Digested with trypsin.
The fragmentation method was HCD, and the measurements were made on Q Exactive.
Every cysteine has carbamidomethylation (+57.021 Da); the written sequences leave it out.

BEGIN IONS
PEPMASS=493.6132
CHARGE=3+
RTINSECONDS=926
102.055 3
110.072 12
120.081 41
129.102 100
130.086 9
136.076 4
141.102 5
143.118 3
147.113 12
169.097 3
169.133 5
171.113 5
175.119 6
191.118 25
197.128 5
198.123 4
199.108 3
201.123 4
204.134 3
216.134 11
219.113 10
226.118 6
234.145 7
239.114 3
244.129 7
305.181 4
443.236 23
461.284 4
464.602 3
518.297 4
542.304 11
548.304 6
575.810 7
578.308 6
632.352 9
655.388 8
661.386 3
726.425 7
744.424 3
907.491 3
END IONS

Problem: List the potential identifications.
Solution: {"SKIDKVM[Oxidation]LGSVASK": "very high"}

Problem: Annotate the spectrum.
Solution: y1-H2O (129.102); y1 (147.113); b2 (216.134); y12^2 (632.352); y1-NH3 (130.086); internal-GSV (244.129); y2 (234.145); y11^2 (575.810); y6 (548.304); internal-GSV-H2O (226.118); b2-H2O (198.123); y3 (305.181); y10^2 (518.297); y7 (661.386); y9 (907.491); b2-NH3 (199.108); y8-CH4SO (744.424); y13^3 (464.602)